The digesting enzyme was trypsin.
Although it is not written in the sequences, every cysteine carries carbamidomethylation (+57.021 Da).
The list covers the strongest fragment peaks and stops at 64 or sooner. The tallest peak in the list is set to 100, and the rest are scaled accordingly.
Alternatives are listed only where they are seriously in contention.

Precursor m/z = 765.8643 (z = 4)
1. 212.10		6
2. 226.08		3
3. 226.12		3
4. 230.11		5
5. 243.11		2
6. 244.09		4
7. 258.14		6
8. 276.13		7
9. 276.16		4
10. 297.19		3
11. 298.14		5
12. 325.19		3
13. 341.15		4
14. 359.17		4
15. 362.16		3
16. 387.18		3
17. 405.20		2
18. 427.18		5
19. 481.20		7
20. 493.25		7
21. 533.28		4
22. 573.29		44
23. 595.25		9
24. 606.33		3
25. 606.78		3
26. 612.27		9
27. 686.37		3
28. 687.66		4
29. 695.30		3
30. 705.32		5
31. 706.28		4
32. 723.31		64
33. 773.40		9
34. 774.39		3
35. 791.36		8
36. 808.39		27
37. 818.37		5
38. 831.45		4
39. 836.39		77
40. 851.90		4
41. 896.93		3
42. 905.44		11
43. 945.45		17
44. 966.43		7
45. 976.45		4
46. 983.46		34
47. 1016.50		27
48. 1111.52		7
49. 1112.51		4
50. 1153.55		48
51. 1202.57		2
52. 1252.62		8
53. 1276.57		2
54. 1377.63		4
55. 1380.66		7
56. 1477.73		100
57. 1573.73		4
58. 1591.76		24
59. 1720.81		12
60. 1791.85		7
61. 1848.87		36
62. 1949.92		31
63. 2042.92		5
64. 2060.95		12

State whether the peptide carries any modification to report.
No reportable modification.

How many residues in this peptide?
Residue count: 29.

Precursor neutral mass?
Applying (m/z − 1.00728) × 4 yields 3059.428 Da.

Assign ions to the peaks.
226.08 → EN-H2O internal
226.12 → PGA internal
230.11 → QT internal
243.11 → NQ internal
244.09 → EN internal
258.14 → y2-H2O
276.16 → y2
298.14 → PAE internal
325.19 → PGAV internal
341.15 → ENP internal
362.16 → b6++
387.18 → y3-H2O
405.20 → y3
427.18 → PAEE internal
481.20 → b4
493.25 → y15+++
573.29 → y5
595.25 → b5
606.78 → b10++
686.37 → y6
706.28 → b6-NH3
723.31 → b6
773.40 → y7
836.39 → b7
851.90 → y17-H2O++
945.45 → y9
966.43 → b8-NH3
983.46 → b8
1016.50 → y10
1111.52 → b9
1153.55 → y11
1252.62 → y12
1380.66 → y14
1477.73 → y15
1591.76 → y16
1720.81 → y17
1791.85 → y18
1848.87 → y19
1949.92 → y20
2060.95 → y21-NH3

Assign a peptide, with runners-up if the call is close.
DDLHNQIFQTGAENPGAVHAGDSLPAEEK (confidence 0.99)

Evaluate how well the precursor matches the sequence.
Theory gives m/z 765.8628; the error is then +2.0 ppm.

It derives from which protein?
Zinc finger ZPR1-type domain-containing protein (SMACR_06257, A0A8S8ZHM8), residues 431 to 459.

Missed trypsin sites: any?
Missed cleavages: none.

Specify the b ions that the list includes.
b4, b5, b6, b7, b8, b9 and b10.